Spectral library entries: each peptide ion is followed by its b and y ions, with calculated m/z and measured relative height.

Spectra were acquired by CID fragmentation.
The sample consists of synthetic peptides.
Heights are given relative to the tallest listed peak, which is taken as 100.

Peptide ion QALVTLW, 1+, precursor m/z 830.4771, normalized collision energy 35
313.187 8% = b3
318.181 3% = y2
412.255 16% = b4
419.229 4% = y3
513.303 16% = b5
518.297 7% = y4
626.387 100% = b6
631.381 5% = y5

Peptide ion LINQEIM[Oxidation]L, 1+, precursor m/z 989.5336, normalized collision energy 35
341.218 1% = b3
392.221 5% = y3
469.277 3% = b4
521.264 1% = y4
598.320 71% = b5
649.323 13% = y5
711.404 88% = b6
763.365 39% = y6
858.439 100% = b7
876.450 17% = y7

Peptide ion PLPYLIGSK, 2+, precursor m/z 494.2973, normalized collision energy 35
211.144 21% = b2
389.229 17% = y7^2
445.771 2% = y8^2
471.260 1% = b4
680.398 1% = y6
697.428 1% = b6
777.451 100% = y7

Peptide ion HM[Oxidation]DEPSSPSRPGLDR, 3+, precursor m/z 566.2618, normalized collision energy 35
175.119 8% = y1
285.102 10% = b2
357.206 1% = y6^2
400.129 7% = b3
449.249 8% = y8^2
460.251 2% = y4
492.765 5% = y9^2
529.171 22% = b4
536.281 5% = y10^2
557.304 58% = y5
570.741 1% = b10^2
584.807 75% = y11^2
649.328 41% = y12^2
706.842 100% = y13^2
713.256 3% = b6
761.833 46% = b14^2
780.360 87% = y14^2
800.288 4% = b7
897.490 1% = y8

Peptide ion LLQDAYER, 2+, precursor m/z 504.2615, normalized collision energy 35
175.119 3% = y1
227.175 24% = b2
269.635 1% = y4^2
304.162 7% = y2
355.234 11% = b3
391.177 41% = y6^2
447.719 9% = y7^2
467.225 15% = y3
470.261 5% = b4
538.262 11% = y4
541.298 5% = b5
653.289 42% = y5
704.361 2% = b6
781.348 100% = y6
833.404 2% = b7
894.432 4% = y7

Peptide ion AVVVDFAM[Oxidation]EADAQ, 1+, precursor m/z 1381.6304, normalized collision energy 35
631.345 2% = b6
680.256 7% = y6
702.382 4% = b7
751.293 5% = y7
849.417 10% = b8
898.361 3% = y8
978.460 25% = b9
1013.388 7% = y9
1049.497 36% = b10
1112.456 4% = y10
1164.524 53% = b11
1211.525 4% = y11
1235.561 100% = b12
1310.593 2% = y12

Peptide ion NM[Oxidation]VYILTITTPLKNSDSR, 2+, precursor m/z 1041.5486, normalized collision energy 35
361.154 6% = b3
524.217 12% = b4
578.253 12% = y5
637.301 6% = b5
723.402 6% = y13^2
750.385 6% = b6
779.944 6% = y14^2
851.433 12% = b7
861.475 12% = y15^2
911.009 12% = y16^2
916.485 82% = y8
964.517 6% = b8
1017.532 53% = y9
1118.580 100% = y10
1231.664 41% = y11
1332.712 65% = y12
1445.796 47% = y13
1558.880 18% = y14
1721.943 12% = y15
1820.946 47% = b16